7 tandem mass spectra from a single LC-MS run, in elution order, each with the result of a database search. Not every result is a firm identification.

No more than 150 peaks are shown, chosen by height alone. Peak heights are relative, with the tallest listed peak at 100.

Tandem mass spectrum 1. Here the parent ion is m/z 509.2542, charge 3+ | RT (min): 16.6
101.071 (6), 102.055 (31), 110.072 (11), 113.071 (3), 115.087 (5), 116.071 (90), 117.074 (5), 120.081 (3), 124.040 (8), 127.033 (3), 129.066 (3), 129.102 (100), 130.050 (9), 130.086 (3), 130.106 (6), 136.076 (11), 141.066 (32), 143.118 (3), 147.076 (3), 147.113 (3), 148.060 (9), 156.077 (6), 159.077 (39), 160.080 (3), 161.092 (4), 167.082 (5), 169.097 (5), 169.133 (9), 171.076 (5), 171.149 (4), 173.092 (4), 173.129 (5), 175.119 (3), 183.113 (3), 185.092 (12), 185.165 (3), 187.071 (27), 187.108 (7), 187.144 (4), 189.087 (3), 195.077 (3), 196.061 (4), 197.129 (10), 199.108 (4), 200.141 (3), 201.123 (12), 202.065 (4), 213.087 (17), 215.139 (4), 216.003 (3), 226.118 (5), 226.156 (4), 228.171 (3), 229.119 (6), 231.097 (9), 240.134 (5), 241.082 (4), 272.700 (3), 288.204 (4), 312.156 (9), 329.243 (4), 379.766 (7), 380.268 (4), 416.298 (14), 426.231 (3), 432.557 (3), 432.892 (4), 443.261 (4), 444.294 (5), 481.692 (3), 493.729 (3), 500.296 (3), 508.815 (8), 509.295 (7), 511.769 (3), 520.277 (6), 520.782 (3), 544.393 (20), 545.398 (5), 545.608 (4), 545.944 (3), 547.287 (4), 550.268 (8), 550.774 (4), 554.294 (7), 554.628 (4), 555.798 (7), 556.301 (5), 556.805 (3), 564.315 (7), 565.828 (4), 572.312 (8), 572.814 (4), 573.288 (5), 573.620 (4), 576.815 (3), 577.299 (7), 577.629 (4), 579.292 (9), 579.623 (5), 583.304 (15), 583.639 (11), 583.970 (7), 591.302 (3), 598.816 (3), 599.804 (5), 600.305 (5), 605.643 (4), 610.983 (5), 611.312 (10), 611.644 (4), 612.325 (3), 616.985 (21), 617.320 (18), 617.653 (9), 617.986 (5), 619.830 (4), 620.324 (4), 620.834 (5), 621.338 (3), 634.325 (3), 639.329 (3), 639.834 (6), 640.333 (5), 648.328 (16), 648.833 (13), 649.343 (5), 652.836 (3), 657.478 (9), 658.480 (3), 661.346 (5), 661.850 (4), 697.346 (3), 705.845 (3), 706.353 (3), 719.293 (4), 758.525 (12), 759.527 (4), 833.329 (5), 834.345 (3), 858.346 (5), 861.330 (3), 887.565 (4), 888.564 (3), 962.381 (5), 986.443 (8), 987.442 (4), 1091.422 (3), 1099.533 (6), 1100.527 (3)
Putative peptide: unidentified

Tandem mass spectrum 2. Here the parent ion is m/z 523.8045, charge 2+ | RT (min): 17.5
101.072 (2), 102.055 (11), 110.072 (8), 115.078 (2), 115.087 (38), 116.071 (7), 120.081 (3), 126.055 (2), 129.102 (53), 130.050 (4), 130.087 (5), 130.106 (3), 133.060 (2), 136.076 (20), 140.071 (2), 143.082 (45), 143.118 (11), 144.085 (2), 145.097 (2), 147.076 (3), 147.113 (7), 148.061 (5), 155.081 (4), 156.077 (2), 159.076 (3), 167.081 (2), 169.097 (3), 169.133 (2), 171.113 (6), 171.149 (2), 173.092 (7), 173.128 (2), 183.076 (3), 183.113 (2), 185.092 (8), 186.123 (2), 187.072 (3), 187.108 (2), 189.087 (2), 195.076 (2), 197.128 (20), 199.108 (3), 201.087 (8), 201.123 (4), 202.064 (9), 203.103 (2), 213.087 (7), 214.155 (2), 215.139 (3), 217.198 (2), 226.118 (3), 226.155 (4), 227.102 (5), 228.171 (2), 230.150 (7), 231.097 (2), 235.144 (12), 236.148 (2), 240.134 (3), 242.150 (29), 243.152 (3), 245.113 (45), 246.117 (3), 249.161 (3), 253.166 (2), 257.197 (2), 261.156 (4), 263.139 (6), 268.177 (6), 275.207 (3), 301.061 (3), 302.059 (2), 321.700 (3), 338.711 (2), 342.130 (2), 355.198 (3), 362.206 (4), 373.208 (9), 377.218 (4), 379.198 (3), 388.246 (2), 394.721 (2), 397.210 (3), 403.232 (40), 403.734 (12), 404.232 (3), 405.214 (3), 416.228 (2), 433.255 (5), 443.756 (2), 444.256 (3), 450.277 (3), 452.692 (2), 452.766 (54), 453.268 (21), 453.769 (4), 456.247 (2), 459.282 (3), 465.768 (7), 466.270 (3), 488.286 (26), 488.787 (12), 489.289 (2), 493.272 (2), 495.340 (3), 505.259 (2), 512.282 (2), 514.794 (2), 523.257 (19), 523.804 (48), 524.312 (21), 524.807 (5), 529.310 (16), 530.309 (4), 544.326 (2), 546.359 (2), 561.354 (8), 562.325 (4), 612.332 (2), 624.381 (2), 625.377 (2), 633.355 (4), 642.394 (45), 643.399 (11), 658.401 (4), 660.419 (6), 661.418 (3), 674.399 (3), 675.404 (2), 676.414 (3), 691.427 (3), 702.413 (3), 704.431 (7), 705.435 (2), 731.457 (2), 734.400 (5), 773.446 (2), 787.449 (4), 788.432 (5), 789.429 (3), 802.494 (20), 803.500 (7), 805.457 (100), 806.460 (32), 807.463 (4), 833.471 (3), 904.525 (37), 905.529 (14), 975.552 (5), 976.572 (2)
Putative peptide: AAVYLRKPE (prob. 0.99)
PTMs: none | Mass error: +2.3 ppm
Fragment matches: immonium E (102.055), a2 (115.087), y1-H2O (130.050), immonium Y (136.076), b2 (143.082), int AV-CO (143.118), b2 13C (144.085), y1 (148.061), int AV (171.113), a3 (214.155), int KP (226.155), y2-H2O (227.102), int VY-CO (235.144), int VY-CO 13C (236.148), b3 (242.150), b3 13C (243.152), y2 (245.113), y2 13C (246.117), int VY (263.139), y5++ (321.700), y3-H2O (355.198), y3 (373.208), a4 (377.218), y6-NH3++ (394.721), y6++ (403.232), y6++ 13C (403.734), y6++ 13C2 (404.232), b4 (405.214), int YLR (433.255), y7-H2O++ (443.756), y7-NH3++ (444.256), b8++ (450.277), y7++ (452.766), y7++ 13C (453.268), y7++ 13C2 (453.769), y8++ (488.286), y8++ 13C (488.787), y8++ 13C2 (489.289), int LRKP (495.340), y4-NH3 (512.282), precursor-H2O++ (514.794), precursor++ (523.804), y4 (529.310), y4 13C (530.309), int YLRK (561.354), y5-H2O (624.381), y5 (642.394), y5 13C (643.399), b6 (674.399), b6 13C (675.404), y6-H2O (787.449), y6-NH3 (788.432), y6-NH3 13C (789.429), b7 (802.494), b7 13C (803.500), y6 (805.457), y6 13C (806.460), y6 13C2 (807.463), y7 (904.525), y7 13C (905.529)

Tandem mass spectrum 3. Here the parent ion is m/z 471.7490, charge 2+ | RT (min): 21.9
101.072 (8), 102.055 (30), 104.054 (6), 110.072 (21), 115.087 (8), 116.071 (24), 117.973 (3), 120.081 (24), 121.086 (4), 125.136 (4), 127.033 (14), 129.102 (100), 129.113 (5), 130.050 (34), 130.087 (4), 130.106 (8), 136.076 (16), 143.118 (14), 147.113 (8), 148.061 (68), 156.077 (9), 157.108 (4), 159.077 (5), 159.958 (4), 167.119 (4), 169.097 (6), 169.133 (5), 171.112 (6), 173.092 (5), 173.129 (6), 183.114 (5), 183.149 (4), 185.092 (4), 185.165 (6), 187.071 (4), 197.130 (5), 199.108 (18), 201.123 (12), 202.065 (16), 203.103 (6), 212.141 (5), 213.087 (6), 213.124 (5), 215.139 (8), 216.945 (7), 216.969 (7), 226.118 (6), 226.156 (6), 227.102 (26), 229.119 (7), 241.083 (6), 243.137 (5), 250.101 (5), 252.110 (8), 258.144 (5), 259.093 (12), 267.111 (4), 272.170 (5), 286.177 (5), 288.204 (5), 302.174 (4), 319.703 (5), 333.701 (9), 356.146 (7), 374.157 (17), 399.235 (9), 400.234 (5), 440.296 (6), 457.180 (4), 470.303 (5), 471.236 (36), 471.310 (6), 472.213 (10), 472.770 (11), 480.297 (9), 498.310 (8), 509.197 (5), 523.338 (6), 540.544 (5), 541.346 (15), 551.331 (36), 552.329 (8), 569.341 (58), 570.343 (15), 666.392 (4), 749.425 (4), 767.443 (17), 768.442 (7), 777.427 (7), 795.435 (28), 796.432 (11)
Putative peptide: ELRVAPEE (prob. 0.90)
PTMs: none | Mass error: +1.7 ppm
Fragment matches: a1 (102.055), immonium R (129.113), y1-H2O (130.050), y1 (148.061), a2 (215.139), b2 (243.137), y2-H2O (259.093), b6++ (333.701), y3-H2O (356.146), y3 (374.157), b3 (399.235), b3 13C (400.234), int LRVA (440.296), b4-H2O (480.297), b4 (498.310), a5 (541.346), b5-H2O (551.331), b5-H2O 13C (552.329), b5 (569.341), b5 13C (570.343), b6 (666.392), a7 (767.443), a7 13C (768.442), b7-H2O (777.427), b7 (795.435), b7 13C (796.432)

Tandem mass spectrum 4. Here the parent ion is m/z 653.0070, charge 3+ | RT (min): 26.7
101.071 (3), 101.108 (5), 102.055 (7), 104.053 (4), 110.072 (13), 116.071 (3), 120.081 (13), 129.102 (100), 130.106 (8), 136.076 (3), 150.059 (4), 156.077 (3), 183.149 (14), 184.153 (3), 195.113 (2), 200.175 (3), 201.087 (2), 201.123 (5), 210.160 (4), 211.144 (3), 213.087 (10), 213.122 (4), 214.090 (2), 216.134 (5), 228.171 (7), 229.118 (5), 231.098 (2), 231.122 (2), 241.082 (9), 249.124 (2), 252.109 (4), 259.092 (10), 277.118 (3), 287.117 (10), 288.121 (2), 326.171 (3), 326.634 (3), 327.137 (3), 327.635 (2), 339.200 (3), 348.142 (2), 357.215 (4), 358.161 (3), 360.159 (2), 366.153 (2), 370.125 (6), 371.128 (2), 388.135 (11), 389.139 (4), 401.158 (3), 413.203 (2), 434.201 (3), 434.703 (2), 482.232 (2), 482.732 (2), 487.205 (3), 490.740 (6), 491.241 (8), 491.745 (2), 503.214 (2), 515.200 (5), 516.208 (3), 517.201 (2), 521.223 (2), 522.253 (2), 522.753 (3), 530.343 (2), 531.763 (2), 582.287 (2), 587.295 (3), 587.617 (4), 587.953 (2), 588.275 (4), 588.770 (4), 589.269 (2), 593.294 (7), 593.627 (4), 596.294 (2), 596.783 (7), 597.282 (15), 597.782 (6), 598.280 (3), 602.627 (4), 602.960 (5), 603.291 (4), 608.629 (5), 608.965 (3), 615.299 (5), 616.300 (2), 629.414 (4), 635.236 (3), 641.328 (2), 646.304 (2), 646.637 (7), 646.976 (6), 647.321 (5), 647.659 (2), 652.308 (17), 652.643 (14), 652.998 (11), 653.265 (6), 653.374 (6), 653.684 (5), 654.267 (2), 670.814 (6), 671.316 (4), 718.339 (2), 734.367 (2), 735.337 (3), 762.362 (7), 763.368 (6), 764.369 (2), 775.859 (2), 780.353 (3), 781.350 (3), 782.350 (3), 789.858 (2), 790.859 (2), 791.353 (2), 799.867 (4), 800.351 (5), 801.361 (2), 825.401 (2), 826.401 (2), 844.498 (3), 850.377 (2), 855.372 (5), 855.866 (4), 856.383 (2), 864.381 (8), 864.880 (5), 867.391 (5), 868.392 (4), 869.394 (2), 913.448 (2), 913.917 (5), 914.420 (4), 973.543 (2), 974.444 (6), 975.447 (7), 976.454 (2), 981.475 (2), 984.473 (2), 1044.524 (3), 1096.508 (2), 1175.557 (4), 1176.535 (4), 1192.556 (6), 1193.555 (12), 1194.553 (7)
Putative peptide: EAQERADIAESQVNKLR (prob. 0.90)
PTMs: none | Mass error: -1.7 ppm
Fragment matches: immonium Q (101.071), immonium K (101.108), a1 (102.055), b2 (201.087), y4 (530.343), y5 (629.414), precursor-NH3+++ (647.321), precursor-NH3+++ 13C (647.659), b14-H2O++ (762.362), b7 (800.351), b7 13C (801.361), b15-H2O++ (826.401), y7 (844.498), b8 (913.448), y8 (973.543), b9 (984.473), b10-NH3 (1096.508)
Further peaks fit a co-eluting peptide: KVEEEFPDLSKHNNHM [z=3] - y1 (150.059), b2 (228.171), y2 (287.117), b3 (357.215), y3 (401.158), y4 (515.200), b5 (615.299), y6 (780.353), y7 (867.391), b8 (974.444), y10 (1192.556)

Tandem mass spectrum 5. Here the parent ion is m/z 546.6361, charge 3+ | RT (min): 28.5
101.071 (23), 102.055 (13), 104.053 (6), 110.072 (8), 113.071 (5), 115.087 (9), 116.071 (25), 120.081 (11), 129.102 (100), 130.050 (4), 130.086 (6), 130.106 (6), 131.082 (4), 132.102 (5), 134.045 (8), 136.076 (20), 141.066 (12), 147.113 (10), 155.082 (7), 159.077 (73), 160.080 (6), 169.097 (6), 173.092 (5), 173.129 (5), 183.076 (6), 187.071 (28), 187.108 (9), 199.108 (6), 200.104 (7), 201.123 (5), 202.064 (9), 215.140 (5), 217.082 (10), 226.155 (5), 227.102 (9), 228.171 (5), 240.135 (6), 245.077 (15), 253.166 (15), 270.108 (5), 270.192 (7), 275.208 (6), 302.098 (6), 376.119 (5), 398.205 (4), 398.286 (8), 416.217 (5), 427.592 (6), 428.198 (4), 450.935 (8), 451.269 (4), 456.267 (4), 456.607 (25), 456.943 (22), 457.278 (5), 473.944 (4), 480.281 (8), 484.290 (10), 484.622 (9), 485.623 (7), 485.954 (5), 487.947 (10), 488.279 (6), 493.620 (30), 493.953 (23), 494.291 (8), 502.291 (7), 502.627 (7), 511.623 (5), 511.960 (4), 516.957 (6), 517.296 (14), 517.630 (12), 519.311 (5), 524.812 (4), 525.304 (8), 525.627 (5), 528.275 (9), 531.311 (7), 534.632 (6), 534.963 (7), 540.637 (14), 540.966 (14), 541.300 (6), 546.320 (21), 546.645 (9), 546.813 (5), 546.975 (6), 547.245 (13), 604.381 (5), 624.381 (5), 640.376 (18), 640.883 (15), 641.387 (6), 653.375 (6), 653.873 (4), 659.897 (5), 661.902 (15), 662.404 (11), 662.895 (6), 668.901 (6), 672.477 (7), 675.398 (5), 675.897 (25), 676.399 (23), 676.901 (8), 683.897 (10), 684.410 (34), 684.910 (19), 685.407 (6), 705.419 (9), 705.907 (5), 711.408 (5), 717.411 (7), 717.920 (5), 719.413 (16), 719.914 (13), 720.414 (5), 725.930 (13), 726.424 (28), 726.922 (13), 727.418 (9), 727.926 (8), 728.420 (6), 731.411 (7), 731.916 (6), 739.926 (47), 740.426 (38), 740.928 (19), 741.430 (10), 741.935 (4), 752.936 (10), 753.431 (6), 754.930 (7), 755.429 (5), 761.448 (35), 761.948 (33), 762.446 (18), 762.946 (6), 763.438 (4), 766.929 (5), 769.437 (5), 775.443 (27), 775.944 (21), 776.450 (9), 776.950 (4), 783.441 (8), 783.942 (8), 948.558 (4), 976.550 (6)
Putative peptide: DADEMYLKGKLVKK (prob. 0.90)
PTMs: none | Mass error: +0.4 ppm
Fragment matches: immonium E (102.055), immonium M (104.053), y1-H2O (129.102), y1-NH3 (130.086), y1-H2O 13C (130.106), immonium Y (136.076), y1 (147.113), a2 (159.077), a2 13C (160.080), b2 (187.071), y2 (275.208), b3 (302.098), int DEM (376.119), precursor-H2O+++ (540.637), precursor-H2O+++ 13C (540.966), precursor-H2O+++ 13C2 (541.300), y10++ (604.381), y11-H2O++ (659.897), y11++ (668.901), y6 (672.477), y12-H2O++ (717.411), y12++ (726.424), y12++ 13C (726.922), y12++ 13C2 (727.418), y13-H2O++ (752.936), y13-H2O++ 13C (753.431)

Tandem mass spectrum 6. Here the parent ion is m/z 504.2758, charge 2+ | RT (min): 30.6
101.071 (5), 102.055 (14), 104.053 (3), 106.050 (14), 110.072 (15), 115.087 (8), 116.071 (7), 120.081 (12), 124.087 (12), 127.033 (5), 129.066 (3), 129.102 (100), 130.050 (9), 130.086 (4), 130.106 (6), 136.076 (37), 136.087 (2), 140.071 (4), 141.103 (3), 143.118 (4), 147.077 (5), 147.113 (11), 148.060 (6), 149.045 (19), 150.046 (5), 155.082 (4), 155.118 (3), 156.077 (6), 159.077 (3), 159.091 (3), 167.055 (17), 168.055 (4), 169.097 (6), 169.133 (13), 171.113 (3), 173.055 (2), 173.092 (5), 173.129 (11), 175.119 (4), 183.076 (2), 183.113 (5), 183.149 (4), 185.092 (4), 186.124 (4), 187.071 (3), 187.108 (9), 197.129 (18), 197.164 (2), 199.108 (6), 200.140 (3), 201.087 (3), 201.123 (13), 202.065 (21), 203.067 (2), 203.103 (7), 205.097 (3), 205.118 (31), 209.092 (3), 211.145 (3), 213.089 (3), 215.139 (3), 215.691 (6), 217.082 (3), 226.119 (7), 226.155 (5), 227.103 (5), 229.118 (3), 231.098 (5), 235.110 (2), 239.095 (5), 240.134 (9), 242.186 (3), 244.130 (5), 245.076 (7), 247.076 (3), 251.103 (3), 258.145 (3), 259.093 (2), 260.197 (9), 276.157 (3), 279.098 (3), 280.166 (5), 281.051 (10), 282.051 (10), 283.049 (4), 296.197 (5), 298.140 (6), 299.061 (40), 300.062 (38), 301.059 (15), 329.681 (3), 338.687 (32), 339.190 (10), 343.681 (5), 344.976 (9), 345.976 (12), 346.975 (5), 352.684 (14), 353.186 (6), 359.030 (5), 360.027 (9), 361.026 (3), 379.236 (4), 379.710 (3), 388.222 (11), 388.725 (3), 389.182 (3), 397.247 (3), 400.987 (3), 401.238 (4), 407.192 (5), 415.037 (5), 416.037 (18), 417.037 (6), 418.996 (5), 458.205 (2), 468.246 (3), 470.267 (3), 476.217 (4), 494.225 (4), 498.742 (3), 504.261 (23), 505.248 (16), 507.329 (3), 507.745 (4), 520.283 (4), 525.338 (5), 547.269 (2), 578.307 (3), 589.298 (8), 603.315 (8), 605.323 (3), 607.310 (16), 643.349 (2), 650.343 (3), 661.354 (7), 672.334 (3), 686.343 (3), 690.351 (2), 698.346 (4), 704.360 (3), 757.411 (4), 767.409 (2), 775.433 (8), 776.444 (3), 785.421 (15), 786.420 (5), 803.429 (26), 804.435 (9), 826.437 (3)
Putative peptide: YDKSLPVVS (prob. 0.98)
PTMs: none | Mass error: +3.5 ppm
Fragment matches: y1 (106.050), immonium Y (136.076), y2-H2O (187.108), y2 (205.118), a2 (251.103), b2 (279.098), int PVV (296.197), b6-H2O++ (343.681), b6++ (352.684), b6++ 13C (353.186), b3-H2O (389.182), int SLPV (397.247), y4 (401.238), b3 (407.192), b4-H2O (476.217), b4 (494.225), b5-H2O (589.298), b5 (607.310), b6 (704.360), a7 (775.433), b7-H2O (785.421), b7-H2O 13C (786.420), b7 (803.429), b7 13C (804.435)

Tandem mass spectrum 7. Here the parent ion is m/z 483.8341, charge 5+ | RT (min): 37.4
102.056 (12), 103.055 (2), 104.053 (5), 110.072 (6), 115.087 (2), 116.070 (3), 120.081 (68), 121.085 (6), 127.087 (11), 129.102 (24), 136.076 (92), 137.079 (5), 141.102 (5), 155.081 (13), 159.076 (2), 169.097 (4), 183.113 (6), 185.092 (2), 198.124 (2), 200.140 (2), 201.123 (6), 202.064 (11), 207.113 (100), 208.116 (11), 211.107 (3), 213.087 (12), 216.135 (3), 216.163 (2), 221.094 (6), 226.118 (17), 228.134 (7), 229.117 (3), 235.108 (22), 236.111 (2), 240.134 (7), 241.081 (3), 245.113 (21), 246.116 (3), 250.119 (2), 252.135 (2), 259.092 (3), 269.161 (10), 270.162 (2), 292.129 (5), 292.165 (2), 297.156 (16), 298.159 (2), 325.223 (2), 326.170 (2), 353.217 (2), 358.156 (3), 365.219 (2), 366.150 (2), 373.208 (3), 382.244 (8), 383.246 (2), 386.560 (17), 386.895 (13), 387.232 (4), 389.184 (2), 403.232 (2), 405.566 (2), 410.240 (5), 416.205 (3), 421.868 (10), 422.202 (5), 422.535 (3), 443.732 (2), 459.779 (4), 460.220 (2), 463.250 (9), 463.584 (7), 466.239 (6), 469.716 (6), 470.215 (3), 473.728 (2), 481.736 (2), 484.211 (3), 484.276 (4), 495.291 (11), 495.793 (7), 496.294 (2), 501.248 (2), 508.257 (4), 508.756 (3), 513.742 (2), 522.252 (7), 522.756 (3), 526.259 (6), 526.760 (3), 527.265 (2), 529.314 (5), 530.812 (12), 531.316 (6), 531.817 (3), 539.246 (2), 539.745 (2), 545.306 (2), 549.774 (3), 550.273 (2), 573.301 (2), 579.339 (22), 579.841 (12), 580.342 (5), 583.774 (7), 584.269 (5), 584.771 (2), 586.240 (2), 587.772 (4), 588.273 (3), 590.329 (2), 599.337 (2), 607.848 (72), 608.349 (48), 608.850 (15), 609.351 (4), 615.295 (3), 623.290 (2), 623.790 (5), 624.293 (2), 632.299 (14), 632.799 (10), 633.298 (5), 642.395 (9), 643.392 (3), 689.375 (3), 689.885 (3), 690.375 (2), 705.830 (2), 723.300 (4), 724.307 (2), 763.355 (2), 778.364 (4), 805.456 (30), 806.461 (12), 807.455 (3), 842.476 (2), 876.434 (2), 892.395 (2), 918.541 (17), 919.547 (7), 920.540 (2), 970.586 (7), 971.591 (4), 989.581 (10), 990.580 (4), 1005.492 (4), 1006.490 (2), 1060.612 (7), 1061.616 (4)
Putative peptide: LNYKVEEEFPDLSKHNNHMA (prob. 0.99)
PTMs: none | Mass error: +0.7 ppm
Fragment matches: immonium E (102.056), immonium M (104.053), immonium H (110.072), immonium F (120.081), immonium F 13C (121.085), immonium Y (136.076), immonium Y 13C (137.079), a2 (200.140), b2-NH3 (211.107), y2 (221.094), b2 (228.134), int PDL (326.170), y3 (358.156), int HNN (366.150), y11+++ (421.868), y11+++ 13C (422.202), y11+++ 13C2 (422.535), y8++ (469.716), y8++ 13C (470.215), y9++ (526.259), y9++ 13C (526.760), y9++ 13C2 (527.265), y10++ (583.774), y5 (586.240), y11-H2O++ (623.290), y11-NH3++ (623.790), y11-NH3++ 13C (624.293), y11++ (632.299), y11++ 13C (632.799), y11++ 13C2 (633.298), y12++ (705.830), y6 (723.300), y6 13C (724.307), b7 (876.434), b8 (1005.492), b8 13C (1006.490)

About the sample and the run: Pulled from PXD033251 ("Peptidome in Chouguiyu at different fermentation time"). Species sampled: Siniperca chuatsi. Sample details: material: fermented fish (Chouguiyu); treatment: spontaneous fermentation; time: 8 days fermentation; extract: peptide extract (0.01 M HCl, ethanol deproteinised). Data were acquired on peptides that had not been treated with a protease. Peptides were fragmented with HCD and the spectra were recorded on Q Exactive HF.